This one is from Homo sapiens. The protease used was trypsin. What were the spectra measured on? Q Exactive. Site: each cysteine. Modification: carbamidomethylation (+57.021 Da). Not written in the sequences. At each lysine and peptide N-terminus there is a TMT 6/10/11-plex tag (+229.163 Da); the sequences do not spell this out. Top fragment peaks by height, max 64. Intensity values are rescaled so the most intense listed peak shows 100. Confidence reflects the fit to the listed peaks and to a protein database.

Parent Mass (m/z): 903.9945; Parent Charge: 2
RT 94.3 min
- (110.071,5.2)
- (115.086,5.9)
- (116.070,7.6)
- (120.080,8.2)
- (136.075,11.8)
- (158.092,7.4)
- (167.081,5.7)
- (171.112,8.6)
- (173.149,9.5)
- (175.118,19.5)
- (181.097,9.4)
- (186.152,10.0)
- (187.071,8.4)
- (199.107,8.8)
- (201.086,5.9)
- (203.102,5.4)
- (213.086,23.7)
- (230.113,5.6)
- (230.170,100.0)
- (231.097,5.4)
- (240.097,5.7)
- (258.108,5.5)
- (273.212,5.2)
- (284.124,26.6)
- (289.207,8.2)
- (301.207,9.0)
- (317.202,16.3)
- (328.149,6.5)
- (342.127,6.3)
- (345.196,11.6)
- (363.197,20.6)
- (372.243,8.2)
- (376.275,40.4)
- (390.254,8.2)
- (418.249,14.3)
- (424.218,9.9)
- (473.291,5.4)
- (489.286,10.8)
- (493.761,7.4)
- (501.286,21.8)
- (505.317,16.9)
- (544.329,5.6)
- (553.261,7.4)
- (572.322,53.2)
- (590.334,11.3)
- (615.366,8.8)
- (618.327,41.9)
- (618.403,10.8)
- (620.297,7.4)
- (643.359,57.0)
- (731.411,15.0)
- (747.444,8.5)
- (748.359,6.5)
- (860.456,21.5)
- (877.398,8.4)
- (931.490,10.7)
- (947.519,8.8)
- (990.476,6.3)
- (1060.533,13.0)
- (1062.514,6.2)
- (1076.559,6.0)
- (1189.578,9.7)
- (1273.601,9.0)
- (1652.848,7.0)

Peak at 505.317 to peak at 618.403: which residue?
The peaks are 113.086 apart, matching leucine or isoleucine (L/I) with residue mass 113.084.

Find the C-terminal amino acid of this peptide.
Lysine [K].

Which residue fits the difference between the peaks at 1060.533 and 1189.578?
Subtraction gives 129.045, which matches the residue mass of glutamate (E) (129.043).

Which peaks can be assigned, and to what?
y1 376.275, y2 505.317, y3 618.403, y4 747.444, y6 947.519, y7 1076.559, b1 317.202, b2 418.249, b3 489.286, b4 618.327, b5 731.411, b6 860.456, b7 931.490, b8 1060.533, b9 1189.578, a1 289.207, a2 390.254, a4 590.334, tag ion 230.170

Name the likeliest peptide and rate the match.
STAELEAEELEK [firm]

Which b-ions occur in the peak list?
b1, b2, b3, b4, b5, b6, b7, b8 and b9.

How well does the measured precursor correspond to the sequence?
With a calculated m/z of 903.9905, the error comes to +4.4 ppm.

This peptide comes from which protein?
Targeting protein for Xklp2 (TPX2, Q9ULW0), residues 385 to 396.